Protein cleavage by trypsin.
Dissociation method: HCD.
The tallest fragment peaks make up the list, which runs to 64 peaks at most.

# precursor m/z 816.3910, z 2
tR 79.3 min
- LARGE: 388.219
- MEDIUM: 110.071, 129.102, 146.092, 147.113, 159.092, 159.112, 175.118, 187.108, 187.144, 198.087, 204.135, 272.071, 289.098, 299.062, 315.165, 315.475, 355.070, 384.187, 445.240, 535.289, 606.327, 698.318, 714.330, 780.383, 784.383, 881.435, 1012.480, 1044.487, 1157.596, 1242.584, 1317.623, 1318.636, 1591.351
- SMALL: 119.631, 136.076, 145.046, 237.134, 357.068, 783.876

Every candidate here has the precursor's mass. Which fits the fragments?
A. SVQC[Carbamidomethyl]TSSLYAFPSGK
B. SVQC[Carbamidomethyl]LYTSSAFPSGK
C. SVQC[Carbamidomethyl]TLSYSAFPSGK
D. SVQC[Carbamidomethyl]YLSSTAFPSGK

Answer: B

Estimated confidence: very strong
Matched peaks: 129.102: y1-H2O | 136.076: Imm-Y | 147.113: y1 | 159.112: a2 | 187.108: b2 | 204.135: y2 | 289.098: QC[Carbamidomethyl] internal | 315.165: b3 | 388.219: y4 | 535.289: y5 | 606.327: y6 | 714.330: y13-H2O^2 | 780.383: y8 | 881.435: y9 | 1044.487: y10 | 1157.596: y11 | 1317.623: y12 | 1318.636: y12 M+1